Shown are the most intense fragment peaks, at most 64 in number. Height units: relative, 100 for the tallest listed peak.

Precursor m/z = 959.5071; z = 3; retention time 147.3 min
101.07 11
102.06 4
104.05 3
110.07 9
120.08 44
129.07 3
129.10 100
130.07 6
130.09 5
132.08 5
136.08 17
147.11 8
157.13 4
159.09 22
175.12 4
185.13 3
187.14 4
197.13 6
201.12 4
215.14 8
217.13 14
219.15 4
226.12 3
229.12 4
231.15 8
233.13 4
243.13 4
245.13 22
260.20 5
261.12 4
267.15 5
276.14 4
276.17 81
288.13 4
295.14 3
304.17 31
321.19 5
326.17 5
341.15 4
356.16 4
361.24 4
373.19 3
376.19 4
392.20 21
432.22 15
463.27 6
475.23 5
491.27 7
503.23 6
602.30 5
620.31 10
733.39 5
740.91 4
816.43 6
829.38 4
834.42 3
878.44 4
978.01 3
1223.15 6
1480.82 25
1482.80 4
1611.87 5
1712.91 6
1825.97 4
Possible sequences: {"[+57.0215]-VFQPFFVELTMPYSVIRGEAFTLK": 0.35}
Measured neutral mass: 2875.499 Da
Fragment ions:
- 101.07: immonium Q
- 102.06: immonium E
- 104.05: immonium M
- 120.08: immonium F
- 129.10: a1+
- 130.09: y1-NH3+
- 136.08: immonium Y
- 147.11: y1+
- 187.14: int. LT-CO
- 197.13: int. LT-H2O
- 201.12: int. VE-CO
- 215.14: int. LT
- 217.13: int. PF-CO
- 226.12: int. QP
- 229.12: int. VE
- 233.13: int. PY-CO
- 243.13: int. EL
- 245.13: int. PF
- 260.20: y2+
- 261.12: int. PY
- 267.15: int. FF-CO
- 276.14: int. FQ
- 276.17: a2+
- 295.14: int. FF
- 304.17: b2+
- 361.24: y3+
- 373.19: int. FQP
- 376.19: int. FVE
- 392.20: int. PFF
- 432.22: b3+
- 491.27: int. PFFV
- 620.31: int. PFFVE
- 733.39: int. PFFVEL
- 740.91: y13++
- 978.01: y17++
- 1223.15: y21++
- 1480.82: y13+
- 1611.87: y14+
- 1712.91: y15+
- 1825.97: y16+

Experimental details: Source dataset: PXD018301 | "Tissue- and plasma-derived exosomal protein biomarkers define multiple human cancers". Species listed for the study: Homo sapiens and Mus musculus. Conditions of this sample: strain: Pan02 (pancreatic cancer cell line); material: exosomes from cell culture supernatant; extract: sequential ultracentrifugation, tryptic digest. The peptides result from digestion with trypsin. Ion dissociation was performed by HCD.